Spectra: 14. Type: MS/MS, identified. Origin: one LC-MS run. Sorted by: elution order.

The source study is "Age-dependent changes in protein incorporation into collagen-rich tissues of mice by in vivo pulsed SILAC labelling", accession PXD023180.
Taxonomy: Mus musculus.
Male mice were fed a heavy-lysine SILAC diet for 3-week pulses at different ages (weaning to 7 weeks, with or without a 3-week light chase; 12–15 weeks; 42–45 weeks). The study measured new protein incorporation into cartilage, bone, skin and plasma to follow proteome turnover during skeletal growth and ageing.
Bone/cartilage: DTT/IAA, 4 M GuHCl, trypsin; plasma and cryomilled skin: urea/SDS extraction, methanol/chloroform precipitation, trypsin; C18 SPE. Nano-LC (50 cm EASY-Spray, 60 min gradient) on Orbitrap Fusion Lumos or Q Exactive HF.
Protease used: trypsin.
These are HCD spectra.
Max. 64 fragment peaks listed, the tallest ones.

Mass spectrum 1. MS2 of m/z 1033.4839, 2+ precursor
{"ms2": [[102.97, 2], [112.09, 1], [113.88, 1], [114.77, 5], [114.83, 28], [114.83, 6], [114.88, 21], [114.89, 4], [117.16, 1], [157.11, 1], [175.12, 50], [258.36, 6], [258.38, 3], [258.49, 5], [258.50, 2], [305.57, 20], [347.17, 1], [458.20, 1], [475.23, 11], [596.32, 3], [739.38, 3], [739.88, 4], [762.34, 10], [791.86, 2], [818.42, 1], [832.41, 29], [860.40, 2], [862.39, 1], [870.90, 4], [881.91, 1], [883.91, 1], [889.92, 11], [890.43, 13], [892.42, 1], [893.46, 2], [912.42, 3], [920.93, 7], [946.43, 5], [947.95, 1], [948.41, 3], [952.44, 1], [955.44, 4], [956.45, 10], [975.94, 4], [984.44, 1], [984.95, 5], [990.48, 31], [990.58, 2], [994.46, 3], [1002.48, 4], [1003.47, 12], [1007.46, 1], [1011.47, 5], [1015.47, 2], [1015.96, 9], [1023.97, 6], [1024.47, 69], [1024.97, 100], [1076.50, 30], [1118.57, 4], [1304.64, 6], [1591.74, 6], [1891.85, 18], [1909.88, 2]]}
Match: GPAGPQGPRGDKGETGEQGDR
Chance of being right: 0.99
Molecular formula: C82H132N30O33 | Calculated mass: 2064.9573 Da | Precursor mass error: -2.0 ppm | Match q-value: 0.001 | Protein match: Collagen alpha-1(I) chain (Col1a1, P11087) | Taxon: Mus musculus
Annotation: 112.09 [imm(R-NH3)], 157.11 [y(1)-H2O], 175.12 [y(1)], 347.17 [y(3)], 458.20 [y(4)-NH3], 475.23 [y(4)], 762.34 [y(7)], 818.42 [b(9)], 883.91 [y(17)-NH3 2+], 892.42 [y(17) 2+], 912.42 [y(18)-NH3 2+], 920.93 [y(18) 2+], 946.43 [b(20) 2+], 956.45 [y(19) 2+], 990.48 [b(11)], 1024.47 [precursor-H2O 2+], 1024.97 [precursor-NH3 2+], 1076.50 [y(10)], 1118.57 [b(12)], 1304.64 [b(14)], 1591.74 [b(17)], 1891.85 [b(20)]

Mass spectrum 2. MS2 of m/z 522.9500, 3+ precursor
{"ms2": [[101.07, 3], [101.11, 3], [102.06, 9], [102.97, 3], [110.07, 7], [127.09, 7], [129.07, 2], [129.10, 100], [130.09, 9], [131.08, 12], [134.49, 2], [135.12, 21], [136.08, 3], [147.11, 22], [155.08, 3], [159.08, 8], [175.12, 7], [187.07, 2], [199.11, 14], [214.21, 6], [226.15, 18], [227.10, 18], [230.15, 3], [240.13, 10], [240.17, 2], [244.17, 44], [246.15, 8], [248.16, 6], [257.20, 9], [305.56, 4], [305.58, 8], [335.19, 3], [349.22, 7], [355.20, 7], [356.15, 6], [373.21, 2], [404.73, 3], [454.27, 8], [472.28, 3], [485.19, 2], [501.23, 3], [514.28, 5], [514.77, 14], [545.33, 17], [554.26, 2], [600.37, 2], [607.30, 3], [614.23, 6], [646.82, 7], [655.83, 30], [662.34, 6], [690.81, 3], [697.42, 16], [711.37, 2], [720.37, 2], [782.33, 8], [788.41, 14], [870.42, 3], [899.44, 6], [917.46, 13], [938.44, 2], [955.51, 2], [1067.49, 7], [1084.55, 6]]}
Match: KKPEEEEPKVEPK
Chance of being right: 0.99
Molecular formula: C69H115N17O24 | Calculated mass: 1565.8301 Da | Precursor mass error: -1.2 ppm | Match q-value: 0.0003 | Protein match: Titin (Ttn, A2ASS6) | Taxon: Mus musculus
Annotation: 101.11 [a(1)], 102.06 [imm(E)], 129.10 [b(2) 2+], 130.09 [y(1)-NH3], 147.11 [y(1)], 199.11 [internal PE-CO], 226.15 [y(2)-H2O], 227.10 [internal PE], 240.17 [b(2)-NH3], 244.17 [y(2)], 257.20 [b(2)], 349.22 [y(6) 2+], 355.20 [y(3)-H2O], 356.15 [internal PEE], 373.21 [y(3)], 404.73 [y(7)-H2O 2+], 454.27 [y(4)-H2O], 472.28 [y(4)], 485.19 [internal PEEE], 600.37 [y(5)], 607.30 [y(10) 2+], 614.23 [internal PEEEE], 646.82 [y(11)-H2O 2+], 655.83 [y(11) 2+], 662.34 [b(11) 2+], 697.42 [y(6)], 711.37 [y(12)-NH3 2+], 870.42 [b(7)], 955.51 [y(8)], 1084.55 [y(9)]

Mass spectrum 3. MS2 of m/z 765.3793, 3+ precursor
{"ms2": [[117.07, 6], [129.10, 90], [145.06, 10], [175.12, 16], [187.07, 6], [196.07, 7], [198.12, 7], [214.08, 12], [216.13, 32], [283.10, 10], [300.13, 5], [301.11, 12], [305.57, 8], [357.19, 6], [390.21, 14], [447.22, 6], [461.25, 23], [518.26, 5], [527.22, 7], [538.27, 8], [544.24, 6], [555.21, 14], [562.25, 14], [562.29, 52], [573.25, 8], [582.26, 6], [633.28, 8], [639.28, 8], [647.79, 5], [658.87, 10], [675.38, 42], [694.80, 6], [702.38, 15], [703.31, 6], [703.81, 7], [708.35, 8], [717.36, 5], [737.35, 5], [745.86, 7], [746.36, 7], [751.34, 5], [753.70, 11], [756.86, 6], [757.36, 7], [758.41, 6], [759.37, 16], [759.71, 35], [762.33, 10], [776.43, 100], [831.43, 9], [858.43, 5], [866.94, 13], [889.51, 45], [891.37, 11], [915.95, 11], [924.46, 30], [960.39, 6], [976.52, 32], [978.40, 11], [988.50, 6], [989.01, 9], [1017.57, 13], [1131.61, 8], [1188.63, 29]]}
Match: GSSSKDAEESKGNQLTLTASQR
Chance of being right: 0.99
Molecular formula: C91H156N30O39 | Calculated mass: 2293.1146 Da | Precursor mass error: +0.6 ppm | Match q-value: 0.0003 | Protein match: Matrix extracellular phosphoglycoprotein (Mepe, Q8K4L6) | Taxon: Mus musculus
Annotation: 117.07 [a(2)], 145.06 [b(2)], 175.12 [y(1)], 187.07 [internal DA], 198.12 [internal SK-H2O], 214.08 [b(3)-H2O], 216.13 [internal SK], 300.13 [internal GNQ], 301.11 [b(4)-H2O], 390.21 [y(3)], 447.22 [b(5)], 461.25 [y(4)], 544.24 [b(6)-H2O], 562.25 [b(6)], 562.29 [y(5)], 573.25 [b(12)-H2O 2+], 582.26 [b(12) 2+], 633.28 [b(7)], 639.28 [b(13) 2+], 658.87 [y(12) 2+], 675.38 [y(6)], 694.80 [b(14)-NH3 2+], 702.38 [y(13) 2+], 703.31 [b(14) 2+], 703.81 [b(14) 2+ isotope], 717.36 [y(20) 3+], 751.34 [b(15)-NH3 2+], 758.41 [y(7)-H2O], 759.37 [precursor-H2O 3+], 759.71 [precursor-NH3 3+], 762.33 [b(8)], 776.43 [y(7)], 831.43 [y(15) 2+], 858.43 [y(16)-NH3 2+], 866.94 [y(16) 2+], 889.51 [y(8)], 891.37 [b(9)], 915.95 [y(17)-NH3 2+], 924.46 [y(17) 2+], 960.39 [b(10)-H2O], 978.40 [b(10)], 988.50 [y(18) 2+], 989.01 [y(18) 2+ isotope], 1017.57 [y(9)], 1131.61 [y(10)], 1188.63 [y(11)]

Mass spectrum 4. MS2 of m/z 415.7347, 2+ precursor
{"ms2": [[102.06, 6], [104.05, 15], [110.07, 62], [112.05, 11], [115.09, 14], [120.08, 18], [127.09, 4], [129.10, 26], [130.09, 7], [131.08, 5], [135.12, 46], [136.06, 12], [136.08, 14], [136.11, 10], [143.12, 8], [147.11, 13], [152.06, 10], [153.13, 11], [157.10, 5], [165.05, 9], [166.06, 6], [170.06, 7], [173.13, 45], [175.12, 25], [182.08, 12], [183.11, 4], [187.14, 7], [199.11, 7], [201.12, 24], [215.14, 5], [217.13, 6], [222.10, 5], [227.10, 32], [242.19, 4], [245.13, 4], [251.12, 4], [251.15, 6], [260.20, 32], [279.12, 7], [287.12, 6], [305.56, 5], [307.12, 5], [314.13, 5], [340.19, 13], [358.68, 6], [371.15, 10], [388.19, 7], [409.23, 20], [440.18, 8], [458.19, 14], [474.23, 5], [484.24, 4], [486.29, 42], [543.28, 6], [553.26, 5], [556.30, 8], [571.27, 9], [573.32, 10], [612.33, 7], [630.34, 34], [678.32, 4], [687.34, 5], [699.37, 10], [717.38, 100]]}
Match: ISGSPEIK
Chance of being right: 0.99
Molecular formula: C36H63N9O13 | Calculated mass: 829.4545 Da | Precursor mass error: +0.4 ppm | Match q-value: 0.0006 | Protein match: Titin (Ttn, A2ASS6) | Taxon: Mus musculus
Annotation: 102.06 [imm(E)], 129.10 [y(1)-H2O], 130.09 [y(1)-NH3], 147.11 [y(1)], 173.13 [a(2)], 183.11 [b(2)-H2O], 201.12 [b(2)], 242.19 [y(2)-H2O], 260.20 [y(2)], 314.13 [internal SPE], 340.19 [internal PEI], 371.15 [internal GSPE], 486.29 [y(4)], 543.28 [a(6)], 553.26 [b(6)-H2O], 556.30 [y(5)-NH3], 571.27 [b(6)], 573.32 [y(5)], 612.33 [y(6)-H2O], 630.34 [y(6)], 699.37 [y(7)-H2O], 717.38 [y(7)]

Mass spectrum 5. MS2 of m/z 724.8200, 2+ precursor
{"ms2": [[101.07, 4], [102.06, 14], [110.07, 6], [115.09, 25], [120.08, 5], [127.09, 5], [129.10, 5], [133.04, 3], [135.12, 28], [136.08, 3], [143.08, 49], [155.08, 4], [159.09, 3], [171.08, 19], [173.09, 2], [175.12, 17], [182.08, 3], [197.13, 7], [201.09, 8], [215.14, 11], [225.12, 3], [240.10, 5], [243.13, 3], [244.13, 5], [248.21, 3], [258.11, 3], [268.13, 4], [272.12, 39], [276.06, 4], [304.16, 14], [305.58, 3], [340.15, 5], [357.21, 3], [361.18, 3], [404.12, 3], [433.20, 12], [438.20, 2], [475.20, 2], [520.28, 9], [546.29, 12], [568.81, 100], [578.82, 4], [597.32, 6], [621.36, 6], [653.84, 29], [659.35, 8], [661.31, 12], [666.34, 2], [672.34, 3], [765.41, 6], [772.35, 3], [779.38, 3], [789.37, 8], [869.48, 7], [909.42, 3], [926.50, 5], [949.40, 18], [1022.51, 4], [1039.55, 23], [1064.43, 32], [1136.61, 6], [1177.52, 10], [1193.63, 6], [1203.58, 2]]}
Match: AAEIDC[Carbamidomethyl]QDIEER
Chance of being right: 0.99
Molecular formula: C57H93N17O25S | Calculated mass: 1447.6249 Da | Precursor mass error: +0.4 ppm | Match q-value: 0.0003 | Protein match: Spectrin beta chain, erythrocytic (Sptb, P15508) | Taxon: Mus musculus
Annotation: 101.07 [imm(Q)], 102.06 [imm(E)], 115.09 [a(2)], 133.04 [imm(C(cam))], 143.08 [b(2)], 175.12 [y(1)], 244.13 [a(3)], 272.12 [b(3)], 304.16 [y(2)], 404.12 [internal DC[Carbamidomethyl]Q], 433.20 [y(3)], 475.20 [y(7) 2+], 546.29 [y(4)], 661.31 [y(5)], 772.35 [y(6)-NH3], 789.37 [y(6)], 949.40 [y(7)], 1064.43 [y(8)], 1177.52 [y(9)]

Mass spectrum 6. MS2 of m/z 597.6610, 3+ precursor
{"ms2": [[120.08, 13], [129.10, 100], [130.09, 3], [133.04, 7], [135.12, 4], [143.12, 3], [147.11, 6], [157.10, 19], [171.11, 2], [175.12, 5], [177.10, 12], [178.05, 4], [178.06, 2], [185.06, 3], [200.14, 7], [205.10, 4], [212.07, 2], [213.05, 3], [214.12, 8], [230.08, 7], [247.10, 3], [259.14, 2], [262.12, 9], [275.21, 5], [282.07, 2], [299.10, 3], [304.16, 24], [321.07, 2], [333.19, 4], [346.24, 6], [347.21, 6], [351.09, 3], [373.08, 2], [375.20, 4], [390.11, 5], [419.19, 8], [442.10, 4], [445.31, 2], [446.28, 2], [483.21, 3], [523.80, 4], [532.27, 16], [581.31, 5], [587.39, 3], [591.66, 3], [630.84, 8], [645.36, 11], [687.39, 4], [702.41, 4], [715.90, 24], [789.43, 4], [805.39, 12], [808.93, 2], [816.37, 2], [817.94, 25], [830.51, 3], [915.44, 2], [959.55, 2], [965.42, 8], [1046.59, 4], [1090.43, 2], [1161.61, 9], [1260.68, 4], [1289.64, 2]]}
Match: GVGFGLVDSEKDAAVAKK
Chance of being right: 0.99
Molecular formula: C79H131N21O26 | Calculated mass: 1789.9574 Da | Precursor mass error: +2.1 ppm | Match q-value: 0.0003 | Protein match: Calsequestrin-1 (Casq1, O09165) | Taxon: Mus musculus
Annotation: 120.08 [imm(F)], 129.10 [a(2)], 130.09 [y(1)-NH3], 143.12 [internal GL-CO], 147.11 [y(1)], 157.10 [b(2)], 171.11 [internal GL], 177.10 [internal GF-CO], 200.14 [internal AK], 205.10 [internal GF], 214.12 [b(3)], 262.12 [internal GFG], 275.21 [y(2)], 346.24 [y(3)], 375.20 [internal GFGL], 445.31 [y(4)], 523.80 [y(10) 2+], 581.31 [y(11) 2+], 587.39 [y(6)], 591.66 [precursor-H2O 3+], 630.84 [y(12) 2+], 687.39 [y(13) 2+], 702.41 [y(7)], 715.90 [y(14) 2+], 789.43 [y(15) 2+], 808.93 [y(16)-H2O 2+], 817.94 [y(16) 2+], 830.51 [y(8)], 959.55 [y(9)], 1046.59 [y(10)], 1161.61 [y(11)], 1260.68 [y(12)]
Looks chimeric with: DNC[Carbamidomethyl]C[Carbamidomethyl]ILDER (2+, m/z 597.75): 175.12 [y(1)], 230.08 [b(2)], 304.16 [y(2)], 390.11 [b(3)], 419.19 [y(3)], 532.27 [y(4)], 645.36 [y(5)], 805.39 [y(6)], 965.42 [y(7)]

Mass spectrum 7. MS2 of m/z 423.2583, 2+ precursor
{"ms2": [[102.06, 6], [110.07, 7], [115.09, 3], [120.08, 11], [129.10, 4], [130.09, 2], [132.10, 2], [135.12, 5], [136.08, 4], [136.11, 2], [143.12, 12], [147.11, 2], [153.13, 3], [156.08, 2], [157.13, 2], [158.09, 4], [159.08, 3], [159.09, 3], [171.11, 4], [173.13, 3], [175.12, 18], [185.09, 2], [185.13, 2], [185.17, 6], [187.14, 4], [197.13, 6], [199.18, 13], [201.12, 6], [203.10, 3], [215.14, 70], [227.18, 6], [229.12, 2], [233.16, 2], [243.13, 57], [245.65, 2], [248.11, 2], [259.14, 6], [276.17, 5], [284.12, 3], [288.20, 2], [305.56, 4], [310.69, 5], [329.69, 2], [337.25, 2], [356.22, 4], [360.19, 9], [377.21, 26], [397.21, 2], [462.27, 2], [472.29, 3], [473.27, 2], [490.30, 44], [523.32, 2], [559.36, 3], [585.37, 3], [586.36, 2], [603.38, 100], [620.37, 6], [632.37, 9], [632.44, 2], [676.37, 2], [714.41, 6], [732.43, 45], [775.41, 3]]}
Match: LELTTLR
Chance of being right: 0.90
Molecular formula: C37H68N10O12 | Calculated mass: 844.5018 Da | Precursor mass error: +0.3 ppm | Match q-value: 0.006 | Protein match: Vomeronasal 2, receptor27 (Vmn2r27, A0A3B2WB88) | Taxon: Mus musculus
Annotation: 102.06 [imm(E)], 158.09 [y(1)-NH3], 175.12 [y(1)], 185.09 [internal TT-H2O], 203.10 [internal TT], 215.14 [a(2)], 243.13 [b(2)], 245.65 [y(4) 2+], 288.20 [y(2)], 356.22 [b(3)], 472.29 [y(4)-H2O], 473.27 [y(4)-NH3], 490.30 [y(4)], 585.37 [y(5)-H2O], 586.36 [y(5)-NH3], 603.38 [y(5)], 714.41 [y(6)-H2O], 732.43 [y(6)]

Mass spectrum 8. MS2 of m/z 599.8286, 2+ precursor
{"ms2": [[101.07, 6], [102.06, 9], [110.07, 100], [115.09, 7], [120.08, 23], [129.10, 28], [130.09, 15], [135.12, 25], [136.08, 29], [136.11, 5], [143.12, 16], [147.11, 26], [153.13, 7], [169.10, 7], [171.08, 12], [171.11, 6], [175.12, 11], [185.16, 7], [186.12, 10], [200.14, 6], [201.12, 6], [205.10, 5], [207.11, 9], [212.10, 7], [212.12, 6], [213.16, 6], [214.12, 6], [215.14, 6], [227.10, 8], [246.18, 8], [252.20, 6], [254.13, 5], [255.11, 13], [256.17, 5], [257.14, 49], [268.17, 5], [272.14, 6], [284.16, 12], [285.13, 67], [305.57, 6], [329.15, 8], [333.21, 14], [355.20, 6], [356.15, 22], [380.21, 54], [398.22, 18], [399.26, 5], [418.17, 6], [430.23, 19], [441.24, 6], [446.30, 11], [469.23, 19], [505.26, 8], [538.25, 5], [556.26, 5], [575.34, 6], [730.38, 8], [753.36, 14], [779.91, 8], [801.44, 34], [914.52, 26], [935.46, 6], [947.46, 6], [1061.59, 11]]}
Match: HFLPEEISVK
Chance of being right: 0.99
Molecular formula: C56H87N13O16 | Calculated mass: 1197.6394 Da | Precursor mass error: +2.7 ppm | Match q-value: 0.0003 | Protein match: Heat shock protein beta-6 (Hspb6, Q5EBG6) | Taxon: Mus musculus
Annotation: 102.06 [imm(E)], 110.07 [imm(H)], 120.08 [imm(F)], 129.10 [y(1)-H2O], 130.09 [y(1)-NH3], 147.11 [y(1)], 201.12 [internal IS], 227.10 [internal PE], 246.18 [y(2)], 257.14 [a(2)], 285.13 [b(2)], 333.21 [y(3)], 356.15 [internal PEE], 380.21 [b(3)-H2O], 398.22 [b(3)], 446.30 [y(4)], 469.23 [internal LPEE], 556.26 [internal PEEIS], 575.34 [y(5)], 753.36 [b(6)], 801.44 [y(7)], 914.52 [y(8)], 935.46 [b(8)-H2O], 1061.59 [y(9)]

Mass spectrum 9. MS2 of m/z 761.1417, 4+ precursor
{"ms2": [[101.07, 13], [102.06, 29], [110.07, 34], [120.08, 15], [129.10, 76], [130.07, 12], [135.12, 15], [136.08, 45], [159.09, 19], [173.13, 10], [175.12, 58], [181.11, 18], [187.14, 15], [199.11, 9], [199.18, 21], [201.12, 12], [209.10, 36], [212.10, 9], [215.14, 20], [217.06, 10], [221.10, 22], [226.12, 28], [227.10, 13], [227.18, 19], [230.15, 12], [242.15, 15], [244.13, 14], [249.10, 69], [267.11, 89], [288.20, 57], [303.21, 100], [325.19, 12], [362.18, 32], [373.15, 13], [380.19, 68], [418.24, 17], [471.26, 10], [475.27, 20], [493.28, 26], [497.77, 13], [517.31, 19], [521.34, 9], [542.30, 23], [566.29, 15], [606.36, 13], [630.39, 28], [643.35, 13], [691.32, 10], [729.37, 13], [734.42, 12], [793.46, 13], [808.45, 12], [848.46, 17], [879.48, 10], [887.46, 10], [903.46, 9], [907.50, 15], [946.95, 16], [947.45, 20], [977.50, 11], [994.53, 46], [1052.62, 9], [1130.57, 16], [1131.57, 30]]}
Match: EHIIIQWTKPESDGGNEISNYLVDKR
Chance of being right: 0.99
Molecular formula: C134H209N37O44 | Calculated mass: 3040.5254 Da | Precursor mass error: +4.0 ppm | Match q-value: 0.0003 | Protein match: Titin (Ttn, A2ASS6) | Taxon: Mus musculus
Annotation: 101.07 [imm(Q)], 102.06 [a(1)], 110.07 [imm(H)], 136.08 [imm(Y)], 159.09 [imm(W)], 173.13 [internal IS-CO], 175.12 [y(1)], 199.11 [internal PE-CO], 199.18 [internal II-CO], 201.12 [internal IS], 227.10 [internal PE], 227.18 [internal II], 230.15 [internal TK], 242.15 [internal IQ], 244.13 [internal DK], 249.10 [b(2)-H2O], 267.11 [b(2)], 303.21 [y(2)], 362.18 [b(3)-H2O], 380.19 [b(3)], 418.24 [y(3)], 475.27 [b(4)-H2O], 493.28 [b(4)], 497.77 [y(8) 2+], 517.31 [y(4)], 606.36 [b(5)], 630.39 [y(5)], 734.42 [b(6)], 793.46 [y(6)], 907.50 [y(7)], 946.95 [y(17) 2+], 947.45 [y(17) 2+ isotope], 977.50 [y(8)-NH3], 994.53 [y(8)]

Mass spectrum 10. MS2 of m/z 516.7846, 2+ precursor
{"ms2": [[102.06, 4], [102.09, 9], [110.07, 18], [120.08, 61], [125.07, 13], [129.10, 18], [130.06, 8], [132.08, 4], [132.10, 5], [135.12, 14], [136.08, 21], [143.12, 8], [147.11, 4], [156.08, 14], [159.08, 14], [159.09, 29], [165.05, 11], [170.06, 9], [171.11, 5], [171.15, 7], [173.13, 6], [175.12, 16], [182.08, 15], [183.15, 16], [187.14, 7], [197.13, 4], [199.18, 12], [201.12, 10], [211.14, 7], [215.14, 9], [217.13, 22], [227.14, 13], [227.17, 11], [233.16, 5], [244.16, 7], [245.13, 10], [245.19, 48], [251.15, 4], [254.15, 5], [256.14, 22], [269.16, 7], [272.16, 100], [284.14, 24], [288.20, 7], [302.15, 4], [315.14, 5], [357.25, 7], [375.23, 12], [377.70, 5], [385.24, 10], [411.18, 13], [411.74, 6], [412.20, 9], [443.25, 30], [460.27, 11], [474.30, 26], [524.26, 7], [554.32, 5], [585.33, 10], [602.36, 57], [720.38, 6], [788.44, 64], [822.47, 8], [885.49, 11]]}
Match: FPWQVSLR
Chance of being right: 0.99
Molecular formula: C50H73N13O11 | Calculated mass: 1031.5553 Da | Precursor mass error: -0.6 ppm | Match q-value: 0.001
Annotation: 120.08 [imm(F)], 159.09 [imm(W)], 175.12 [y(1)], 217.13 [a(2)], 245.13 [b(2)], 288.20 [y(2)], 375.23 [y(3)], 412.20 [internal PWQ], 443.25 [y(7) 2+], 474.30 [y(4)], 585.33 [y(5)-NH3], 602.36 [y(5)], 788.44 [y(6)], 885.49 [y(7)]

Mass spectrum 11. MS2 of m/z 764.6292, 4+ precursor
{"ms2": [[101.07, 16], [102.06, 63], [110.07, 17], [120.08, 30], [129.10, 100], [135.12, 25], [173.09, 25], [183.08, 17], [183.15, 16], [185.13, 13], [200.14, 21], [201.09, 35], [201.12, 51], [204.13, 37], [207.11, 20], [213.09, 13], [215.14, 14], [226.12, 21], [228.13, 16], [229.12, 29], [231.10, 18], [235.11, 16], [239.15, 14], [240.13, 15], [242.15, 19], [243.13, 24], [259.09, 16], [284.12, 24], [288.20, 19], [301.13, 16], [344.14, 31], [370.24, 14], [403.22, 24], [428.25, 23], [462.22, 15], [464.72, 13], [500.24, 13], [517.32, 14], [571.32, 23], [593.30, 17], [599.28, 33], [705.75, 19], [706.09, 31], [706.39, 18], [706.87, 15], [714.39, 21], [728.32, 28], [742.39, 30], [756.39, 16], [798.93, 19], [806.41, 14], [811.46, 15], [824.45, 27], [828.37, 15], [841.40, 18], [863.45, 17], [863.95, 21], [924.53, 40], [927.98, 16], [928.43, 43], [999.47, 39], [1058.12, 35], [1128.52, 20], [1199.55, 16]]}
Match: KQIDQEKSELQASLEEAEASLEHEEGK
Chance of being right: 0.90
Molecular formula: C127H207N35O52 | Calculated mass: 3054.4629 Da | Precursor mass error: +8.1 ppm | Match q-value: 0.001 | Protein match: Myosin-4 (Myh4, Q5SX39) | Taxon: Mus musculus
Annotation: 101.07 [imm(Q)], 102.06 [imm(E)], 110.07 [imm(H)], 120.08 [b(2)-H2O 2+], 129.10 [y(1)-H2O], 204.13 [y(2)], 239.15 [b(2)-H2O], 240.13 [b(2)-NH3], 370.24 [b(3)], 462.22 [y(4)], 464.72 [y(8) 2+], 500.24 [y(9) 2+], 599.28 [y(5)], 728.32 [y(6)], 841.40 [y(7)], 928.43 [y(8)], 999.47 [y(9)], 1128.52 [y(10)], 1199.55 [y(11)]

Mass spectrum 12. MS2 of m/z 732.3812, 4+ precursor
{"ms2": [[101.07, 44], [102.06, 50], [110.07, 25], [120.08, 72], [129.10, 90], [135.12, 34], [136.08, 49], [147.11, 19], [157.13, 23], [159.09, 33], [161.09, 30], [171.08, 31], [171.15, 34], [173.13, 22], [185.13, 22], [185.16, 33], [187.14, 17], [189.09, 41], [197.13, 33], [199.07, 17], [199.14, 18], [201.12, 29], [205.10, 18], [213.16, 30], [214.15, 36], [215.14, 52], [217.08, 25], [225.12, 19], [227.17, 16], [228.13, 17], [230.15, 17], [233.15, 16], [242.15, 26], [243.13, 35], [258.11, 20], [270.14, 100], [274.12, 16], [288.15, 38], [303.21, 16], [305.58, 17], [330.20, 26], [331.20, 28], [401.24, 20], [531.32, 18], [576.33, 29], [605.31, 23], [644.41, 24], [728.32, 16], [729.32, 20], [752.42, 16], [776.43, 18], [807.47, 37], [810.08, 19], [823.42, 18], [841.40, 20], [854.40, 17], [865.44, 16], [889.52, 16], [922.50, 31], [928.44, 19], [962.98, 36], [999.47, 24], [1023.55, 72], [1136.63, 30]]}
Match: TSVVLSWTKPDFDGGSIITDYLVERK
Chance of being right: 0.90
Molecular formula: C133H208N32O42 | Calculated mass: 2925.5124 Da | Precursor mass error: -5.7 ppm | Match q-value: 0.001 | Protein match: Titin (Ttn, A2ASS6) | Taxon: Mus musculus
Annotation: 102.06 [imm(E)], 120.08 [imm(F)], 129.10 [y(1)-H2O], 136.08 [imm(Y)], 147.11 [y(1)], 159.09 [imm(W)], 161.09 [a(2)], 171.08 [b(2)-H2O], 189.09 [b(2)], 270.14 [b(3)-H2O], 288.15 [b(3)], 303.21 [y(2)], 531.32 [y(4)], 644.41 [y(5)], 807.47 [y(6)], 922.50 [y(7)], 962.98 [y(17) 2+], 1023.55 [y(8)], 1136.63 [y(9)]

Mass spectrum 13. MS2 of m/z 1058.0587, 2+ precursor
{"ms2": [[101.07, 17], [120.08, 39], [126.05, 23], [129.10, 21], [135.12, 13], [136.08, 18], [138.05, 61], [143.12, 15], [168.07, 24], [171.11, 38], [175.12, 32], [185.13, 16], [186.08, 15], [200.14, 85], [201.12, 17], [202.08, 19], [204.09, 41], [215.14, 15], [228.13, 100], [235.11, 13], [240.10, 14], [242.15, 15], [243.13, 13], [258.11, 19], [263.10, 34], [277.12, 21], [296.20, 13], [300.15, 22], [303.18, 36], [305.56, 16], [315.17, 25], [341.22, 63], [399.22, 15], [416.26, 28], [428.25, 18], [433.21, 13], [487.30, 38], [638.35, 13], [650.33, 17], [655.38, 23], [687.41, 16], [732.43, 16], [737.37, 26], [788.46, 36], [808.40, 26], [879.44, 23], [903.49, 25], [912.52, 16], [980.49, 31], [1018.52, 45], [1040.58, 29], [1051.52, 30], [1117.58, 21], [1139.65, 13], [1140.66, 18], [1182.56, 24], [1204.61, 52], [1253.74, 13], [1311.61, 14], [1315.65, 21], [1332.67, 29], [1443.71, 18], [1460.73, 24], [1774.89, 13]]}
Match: NLISNLQQSVDDTSLAIQR
Chance of being right: 0.99
Molecular formula: C88H151N27O33 | Calculated mass: 2114.0968 Da | Precursor mass error: +2.9 ppm | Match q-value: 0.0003 | Protein match: Collectin-12 (Colec12, Q8K4Q8) | Taxon: Mus musculus
Annotation: 101.07 [imm(Q)], 175.12 [y(1)], 185.13 [internal LA], 200.14 [a(2)], 201.12 [internal IS], 202.08 [internal SN], 228.13 [b(2)], 242.15 [internal LQ], 303.18 [y(2)], 315.17 [internal ISN], 341.22 [b(3)], 416.26 [y(3)], 428.25 [b(4)], 487.30 [y(4)], 638.35 [b(6)-NH3], 655.38 [b(6)], 687.41 [y(6)], 788.46 [y(7)], 879.44 [y(16)-NH3 2+], 903.49 [y(8)], 1018.52 [y(9)], 1117.58 [y(10)], 1204.61 [y(11)], 1315.65 [y(12)-NH3], 1332.67 [y(12)], 1443.71 [y(13)-NH3], 1460.73 [y(13)], 1774.89 [y(16)]

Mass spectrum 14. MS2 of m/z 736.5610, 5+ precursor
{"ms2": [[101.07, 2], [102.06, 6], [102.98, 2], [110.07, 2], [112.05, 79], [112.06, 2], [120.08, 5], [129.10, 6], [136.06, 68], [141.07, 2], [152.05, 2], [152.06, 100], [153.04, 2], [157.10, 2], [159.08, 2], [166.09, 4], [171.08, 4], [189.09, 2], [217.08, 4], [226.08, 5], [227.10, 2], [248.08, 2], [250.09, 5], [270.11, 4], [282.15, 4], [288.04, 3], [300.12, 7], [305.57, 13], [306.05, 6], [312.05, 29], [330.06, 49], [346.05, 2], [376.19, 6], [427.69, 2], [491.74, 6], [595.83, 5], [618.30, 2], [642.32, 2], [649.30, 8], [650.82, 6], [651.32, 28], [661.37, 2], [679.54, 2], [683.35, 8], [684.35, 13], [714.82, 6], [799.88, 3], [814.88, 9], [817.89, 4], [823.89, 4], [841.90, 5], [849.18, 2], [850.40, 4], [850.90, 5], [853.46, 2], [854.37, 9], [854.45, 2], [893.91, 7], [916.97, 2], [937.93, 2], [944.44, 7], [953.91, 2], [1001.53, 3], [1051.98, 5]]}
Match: ASEPPSPPGKVTLTDVSQTSASLMWEKPEHDGGSR
Chance of being right: 0.90
Molecular formula: C157H248N44O56S | Calculated mass: 3677.7632 Da | Precursor mass error: +1.5 ppm | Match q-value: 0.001 | Protein match: Titin (Ttn, A2ASS6) | Taxon: Mus musculus
Annotation: 101.07 [imm(Q)], 102.06 [imm(E)], 110.07 [imm(H)], 141.07 [b(2)-H2O], 159.08 [b(2)], 270.11 [b(3)-H2O], 376.19 [y(4)], 427.69 [y(8) 2+], 491.74 [y(9) 2+], 649.30 [y(11) 2+], 714.82 [y(12) 2+], 814.88 [y(14) 2+], 850.40 [y(15) 2+], 850.90 [y(15) 2+ isotope], 854.37 [y(8)], 893.91 [y(16) 2+], 944.44 [y(17) 2+], 1051.98 [y(19) 2+]